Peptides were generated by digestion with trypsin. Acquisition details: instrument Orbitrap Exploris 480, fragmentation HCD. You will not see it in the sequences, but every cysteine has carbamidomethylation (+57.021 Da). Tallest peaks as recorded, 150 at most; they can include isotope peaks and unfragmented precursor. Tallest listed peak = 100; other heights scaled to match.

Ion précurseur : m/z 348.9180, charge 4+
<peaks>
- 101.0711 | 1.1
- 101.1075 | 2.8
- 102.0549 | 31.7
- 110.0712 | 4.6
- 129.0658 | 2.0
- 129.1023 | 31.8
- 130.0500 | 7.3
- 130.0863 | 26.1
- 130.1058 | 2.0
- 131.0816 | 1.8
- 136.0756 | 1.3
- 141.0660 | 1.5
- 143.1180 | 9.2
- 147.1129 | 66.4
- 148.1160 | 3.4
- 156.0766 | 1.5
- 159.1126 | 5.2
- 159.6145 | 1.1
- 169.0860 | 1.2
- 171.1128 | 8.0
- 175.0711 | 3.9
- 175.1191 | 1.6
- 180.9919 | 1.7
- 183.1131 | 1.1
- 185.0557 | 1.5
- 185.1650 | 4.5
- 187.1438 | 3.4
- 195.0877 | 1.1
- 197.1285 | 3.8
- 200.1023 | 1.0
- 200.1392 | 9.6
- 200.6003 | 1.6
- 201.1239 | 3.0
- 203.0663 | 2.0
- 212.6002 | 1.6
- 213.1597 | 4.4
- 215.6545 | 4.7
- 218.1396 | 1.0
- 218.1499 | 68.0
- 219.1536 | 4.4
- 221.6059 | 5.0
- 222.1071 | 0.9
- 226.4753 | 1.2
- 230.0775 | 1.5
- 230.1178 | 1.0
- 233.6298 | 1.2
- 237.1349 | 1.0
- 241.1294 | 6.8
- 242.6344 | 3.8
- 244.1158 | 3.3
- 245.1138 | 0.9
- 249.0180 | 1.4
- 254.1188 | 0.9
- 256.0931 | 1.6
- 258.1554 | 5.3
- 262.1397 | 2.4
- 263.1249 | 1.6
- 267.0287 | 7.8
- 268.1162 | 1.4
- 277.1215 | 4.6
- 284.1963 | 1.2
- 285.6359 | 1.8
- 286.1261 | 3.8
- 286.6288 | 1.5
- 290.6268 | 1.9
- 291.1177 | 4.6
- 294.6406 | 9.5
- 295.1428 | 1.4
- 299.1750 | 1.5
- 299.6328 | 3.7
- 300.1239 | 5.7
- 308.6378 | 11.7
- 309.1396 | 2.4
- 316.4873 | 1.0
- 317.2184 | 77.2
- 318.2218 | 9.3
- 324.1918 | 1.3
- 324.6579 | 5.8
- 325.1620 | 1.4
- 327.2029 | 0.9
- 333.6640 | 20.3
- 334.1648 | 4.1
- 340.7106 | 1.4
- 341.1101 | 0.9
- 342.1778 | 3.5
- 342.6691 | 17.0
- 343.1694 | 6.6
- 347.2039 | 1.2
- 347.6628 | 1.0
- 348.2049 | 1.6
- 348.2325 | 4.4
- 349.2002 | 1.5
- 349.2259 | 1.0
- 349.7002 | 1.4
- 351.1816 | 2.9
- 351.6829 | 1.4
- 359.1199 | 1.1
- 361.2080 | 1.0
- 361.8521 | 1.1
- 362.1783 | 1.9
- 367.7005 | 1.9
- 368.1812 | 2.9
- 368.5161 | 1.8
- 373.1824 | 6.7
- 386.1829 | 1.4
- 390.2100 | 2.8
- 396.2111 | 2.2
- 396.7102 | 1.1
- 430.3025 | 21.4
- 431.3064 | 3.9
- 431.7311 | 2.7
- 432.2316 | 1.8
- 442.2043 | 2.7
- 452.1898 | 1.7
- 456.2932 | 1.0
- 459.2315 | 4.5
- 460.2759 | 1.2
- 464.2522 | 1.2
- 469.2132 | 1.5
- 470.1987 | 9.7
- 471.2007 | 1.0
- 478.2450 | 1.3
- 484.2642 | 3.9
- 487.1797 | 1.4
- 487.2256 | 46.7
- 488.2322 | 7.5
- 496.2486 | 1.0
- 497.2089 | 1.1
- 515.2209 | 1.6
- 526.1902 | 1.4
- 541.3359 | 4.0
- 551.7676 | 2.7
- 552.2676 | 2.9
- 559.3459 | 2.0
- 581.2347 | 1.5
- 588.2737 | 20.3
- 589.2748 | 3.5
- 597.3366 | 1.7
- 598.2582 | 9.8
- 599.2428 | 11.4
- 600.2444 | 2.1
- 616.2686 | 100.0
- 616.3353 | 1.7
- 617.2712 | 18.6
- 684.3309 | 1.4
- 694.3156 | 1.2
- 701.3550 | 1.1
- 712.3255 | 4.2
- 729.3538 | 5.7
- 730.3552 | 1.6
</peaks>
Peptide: DSAQEAGHHVVDK
Probability correct: 90%
Close rivals: -
Modified residues: none
Chemical formula: C57H89N19O22
Theoretical neutral mass: 1391.6430 Da
Intensity explained: 21%
Cleavages seen: 10 of 12
Neutral mass: 1391.643 Da
Order not shown by the fragments: D1-S2, A3-Q4
Explained peaks:
mz,ion
101.07,Imm-Q
101.11,Imm-K
102.05,Imm-E
110.07,Imm-H
129.10,y1-H2O
130.09,y1-NH3
130.11,y1-H2O M+1
147.11,y1
148.12,y1 M+1
175.07,a2
185.06,b2-H2O
203.07,b2
245.11,y2-NH3
256.09,b3-H2O
262.14,y2
299.18,y5 2+
361.21,y3
367.70,y6 2+
396.21,y7 2+
396.71,y7 2+ M+1
431.73,y8 2+
432.23,y8 2+ M+1
460.28,y4
496.25,y9 2+
551.77,y10-NH3 2+
552.27,y10-NH3 2+ M+1
597.34,y5
Probably mixed in: TRDNEIVAK (3+), giving y2 218.15, b2 258.16, y3 317.22, b3 373.18, y4 430.30, b4 487.23, y5 559.35, b5 616.27, b6 729.35